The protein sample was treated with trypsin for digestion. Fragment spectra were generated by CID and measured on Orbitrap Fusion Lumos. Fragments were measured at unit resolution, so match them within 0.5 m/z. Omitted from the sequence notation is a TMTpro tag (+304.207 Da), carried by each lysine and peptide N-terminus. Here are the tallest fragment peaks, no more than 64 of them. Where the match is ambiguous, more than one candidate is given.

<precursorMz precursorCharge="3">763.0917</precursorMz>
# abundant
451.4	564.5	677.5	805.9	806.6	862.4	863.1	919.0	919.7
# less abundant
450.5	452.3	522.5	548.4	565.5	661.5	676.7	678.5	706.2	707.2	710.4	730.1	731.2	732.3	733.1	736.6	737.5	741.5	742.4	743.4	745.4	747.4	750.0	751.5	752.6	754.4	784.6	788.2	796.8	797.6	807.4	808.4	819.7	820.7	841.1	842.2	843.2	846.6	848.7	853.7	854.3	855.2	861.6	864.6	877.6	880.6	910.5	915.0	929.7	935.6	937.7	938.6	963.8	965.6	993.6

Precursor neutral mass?
By the relation M = (m/z − 1.00728) × 3, M is 2286.253 Da.

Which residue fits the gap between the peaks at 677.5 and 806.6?
Taking the difference yields 129.1, in agreement with glutamate (E), residue mass 129.0.

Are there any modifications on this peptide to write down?
None.

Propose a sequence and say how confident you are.
NLNSLFNNMEELIK (very strong, 99%)

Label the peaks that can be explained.
451.4  y1+
452.3  y1+ isotope
564.5  y2+
565.5  y2+ isotope
677.5  y3+
678.5  y3+ isotope
741.5  b10++
805.9  b11++
806.6  y4+
807.4  y4+ isotope
846.6  b5+
853.7  b12-H2O++
862.4  b12++
919.0  b13++
935.6  y5+
993.6  b6+

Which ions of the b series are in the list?
b5, b6, b10, b11, b12 and b13.

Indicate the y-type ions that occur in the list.
y1, y2, y3, y4 and y5.

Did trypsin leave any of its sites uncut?
Missed sites: 0.

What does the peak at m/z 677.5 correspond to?
Ion y3+ is the peak at m/z 677.5: the last 3 residues (LIK), charge 1+.